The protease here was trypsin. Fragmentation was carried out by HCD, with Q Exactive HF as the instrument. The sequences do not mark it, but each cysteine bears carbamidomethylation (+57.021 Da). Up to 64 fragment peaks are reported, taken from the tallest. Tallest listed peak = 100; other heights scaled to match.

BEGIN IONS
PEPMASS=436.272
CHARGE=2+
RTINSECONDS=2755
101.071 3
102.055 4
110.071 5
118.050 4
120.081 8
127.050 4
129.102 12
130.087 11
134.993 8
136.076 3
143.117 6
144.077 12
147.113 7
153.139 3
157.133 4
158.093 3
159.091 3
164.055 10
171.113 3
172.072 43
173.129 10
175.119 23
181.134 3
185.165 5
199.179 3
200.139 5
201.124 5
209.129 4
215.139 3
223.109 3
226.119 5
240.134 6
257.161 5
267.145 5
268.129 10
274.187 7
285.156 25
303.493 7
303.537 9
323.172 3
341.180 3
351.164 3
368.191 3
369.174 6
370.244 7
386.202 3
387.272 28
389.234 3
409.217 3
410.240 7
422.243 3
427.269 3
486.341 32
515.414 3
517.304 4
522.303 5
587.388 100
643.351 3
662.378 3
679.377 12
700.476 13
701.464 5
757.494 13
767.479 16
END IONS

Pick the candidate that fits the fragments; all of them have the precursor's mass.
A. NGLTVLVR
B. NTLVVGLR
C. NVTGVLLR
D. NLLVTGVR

Candidate A. Count the b and y ions that match: 10 for A, 2 for B, 2 for C and 3 for D.

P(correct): 99%
Annotated peaks: int. GL-CO = 143.117, a2 = 144.077, y1-NH3 = 158.093, int. GL = 171.113, b2 = 172.072, int. TV-CO = 173.129, y1 = 175.119, int. TV = 201.124, int. LT = 215.139, a3 = 257.161, b3-H2O = 267.145, b3-NH3 = 268.129, y2 = 274.187, b3 = 285.156, b4-H2O = 368.191, b4-NH3 = 369.174, y3-NH3 = 370.244, b4 = 386.202, y3 = 387.272, precursor-H2O(2+) = 427.269, y4 = 486.341, y5 = 587.388, y6 = 700.476, y7 = 757.494